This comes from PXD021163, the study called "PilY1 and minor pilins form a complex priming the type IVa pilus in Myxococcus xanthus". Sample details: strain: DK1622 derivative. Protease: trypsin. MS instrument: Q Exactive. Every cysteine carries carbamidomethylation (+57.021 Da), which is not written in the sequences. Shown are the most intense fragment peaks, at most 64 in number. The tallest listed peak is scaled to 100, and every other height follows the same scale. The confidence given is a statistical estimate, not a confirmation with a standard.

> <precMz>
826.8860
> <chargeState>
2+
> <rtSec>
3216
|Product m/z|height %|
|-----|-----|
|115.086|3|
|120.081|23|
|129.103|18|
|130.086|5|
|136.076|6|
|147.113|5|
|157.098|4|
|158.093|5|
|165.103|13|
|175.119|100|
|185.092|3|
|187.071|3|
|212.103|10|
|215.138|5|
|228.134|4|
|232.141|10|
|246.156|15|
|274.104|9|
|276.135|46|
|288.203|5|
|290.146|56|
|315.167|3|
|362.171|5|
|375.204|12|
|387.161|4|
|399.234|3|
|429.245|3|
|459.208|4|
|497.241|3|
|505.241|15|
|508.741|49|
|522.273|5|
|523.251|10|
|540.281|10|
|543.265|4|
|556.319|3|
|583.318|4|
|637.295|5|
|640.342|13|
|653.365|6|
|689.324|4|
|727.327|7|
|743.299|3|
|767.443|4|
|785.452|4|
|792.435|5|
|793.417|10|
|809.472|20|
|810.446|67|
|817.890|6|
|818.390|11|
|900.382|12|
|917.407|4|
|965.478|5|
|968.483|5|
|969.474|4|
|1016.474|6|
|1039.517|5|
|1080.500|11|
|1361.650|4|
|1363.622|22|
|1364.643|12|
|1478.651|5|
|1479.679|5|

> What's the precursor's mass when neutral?
(m/z − 1.00728) × 2 = 1651.757 Da.

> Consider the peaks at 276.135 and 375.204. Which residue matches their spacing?
The interval measures 99.069 and matches valine (V), residue mass 99.068.

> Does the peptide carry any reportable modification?
Negative.

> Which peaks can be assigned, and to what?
{"y1": 175.119, "y2": 290.146, "y8": 917.407, "y8++": 459.208, "y9": 1016.474, "y9++": 508.741, "y12++": 689.324, "b2": 276.135, "b3": 375.204, "b4": 522.273, "b5": 637.295, "b12": 1363.622, "b13": 1478.651, "y1-NH3": 158.093, "y3-H2O": 387.161, "y4-H2O": 543.265, "y8-NH3": 900.382, "b4-NH3": 505.241, "precursor-H2O++": 817.890, "internal QV": 228.134, "internal VFD": 362.171, "immonium F": 120.081, "precursor-H2O++ M+1": 818.390}

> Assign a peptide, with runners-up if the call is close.
* FQVFDVPGSDRDDR [99%]

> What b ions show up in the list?
b2, b3, b4, b5, b12 and b13.

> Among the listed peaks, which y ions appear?
y1, y2, y8, y9 and y12.